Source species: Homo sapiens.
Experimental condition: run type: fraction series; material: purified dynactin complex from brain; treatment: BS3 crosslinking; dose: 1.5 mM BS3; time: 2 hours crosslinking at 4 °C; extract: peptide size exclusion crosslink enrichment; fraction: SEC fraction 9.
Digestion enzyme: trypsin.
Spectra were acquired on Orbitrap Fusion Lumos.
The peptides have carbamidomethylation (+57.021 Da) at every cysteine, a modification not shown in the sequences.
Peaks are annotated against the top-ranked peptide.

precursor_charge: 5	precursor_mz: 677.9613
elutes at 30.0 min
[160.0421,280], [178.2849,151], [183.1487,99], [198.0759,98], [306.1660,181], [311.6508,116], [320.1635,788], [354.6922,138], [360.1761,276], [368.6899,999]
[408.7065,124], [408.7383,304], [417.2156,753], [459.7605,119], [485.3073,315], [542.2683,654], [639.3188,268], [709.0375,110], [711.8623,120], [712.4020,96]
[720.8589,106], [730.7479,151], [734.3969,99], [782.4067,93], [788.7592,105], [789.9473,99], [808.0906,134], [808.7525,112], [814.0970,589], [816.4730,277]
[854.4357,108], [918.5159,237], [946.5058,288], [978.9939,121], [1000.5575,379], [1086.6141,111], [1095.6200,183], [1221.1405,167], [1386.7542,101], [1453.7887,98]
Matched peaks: y7 at 734.3969 | y9 at 918.5159 | y9^2 at 459.7605 | y16^2 at 816.4730 | b6 at 639.3188 | b6^2 at 320.1635 | b7^2 at 368.6899 | y10-NH3 at 1000.5575
Match: HDITTAPDGDYWRLLPPGIHIVIAQAPGYAK - low, 60%